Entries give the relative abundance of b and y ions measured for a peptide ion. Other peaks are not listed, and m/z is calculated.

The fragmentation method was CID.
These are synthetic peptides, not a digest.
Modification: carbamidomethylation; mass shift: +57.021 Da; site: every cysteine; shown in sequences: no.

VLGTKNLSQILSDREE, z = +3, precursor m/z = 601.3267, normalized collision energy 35
213.16 6 b2+
270.18 1 b3+
277.10 2 y2+
371.23 2 b4+
374.68 12 y6++
407.25 2 b8++
431.22 9 y7++
433.20 4 y3+
471.27 18 b9++
495.25 6 y8++
499.32 2 b5+
527.82 63 b10++
538.76 3 y9++
548.23 29 y4+
584.36 37 b11++
613.37 2 b6+
627.87 27 b12++
635.26 100 y5+
685.39 6 b13++
716.38 2 y12++
726.45 4 b7+
748.35 56 y6+
763.44 19 b14++
766.90 1 y13++
795.41 89 y14++
813.48 6 b8+
827.96 42 b15++
851.95 5 y15++
861.43 14 y7+
941.54 17 b9+
989.49 2 y8+
1054.63 13 b10+

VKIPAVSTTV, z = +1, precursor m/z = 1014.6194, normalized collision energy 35
341.25 2 b3+
438.31 6 b4+
506.28 2 y5+
509.34 12 b5+
608.41 33 b6+
674.37 100 y7+
695.45 13 b7+
787.46 22 y8+
796.49 26 b8+
897.54 84 b9+
915.55 12 y9+

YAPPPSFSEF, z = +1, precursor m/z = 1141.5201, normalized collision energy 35
713.31 2 y6+
760.37 1 b7+
810.37 4 y7+
907.42 100 y8+
976.44 2 b9+

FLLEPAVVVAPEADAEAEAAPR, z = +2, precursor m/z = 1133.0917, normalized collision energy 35
503.29 3 b4+
543.29 1 y5+
613.79 2 y12++
614.33 3 y6+
671.38 2 b6+
743.37 1 y7+
770.44 12 b7+
797.91 3 y16++
814.41 3 y8+
869.51 15 b8+
881.95 21 y18++
929.43 2 y9+
946.47 4 y19++
968.58 22 b9+
1000.47 3 y10+
1003.02 1 y20++
1039.62 35 b10+
1226.56 100 y12+
1297.60 57 y13+
1396.67 34 y14+
1495.74 34 y15+
1594.81 4 y16+
1722.89 2 b17+
1762.90 12 y18+
1994.01 3 b20+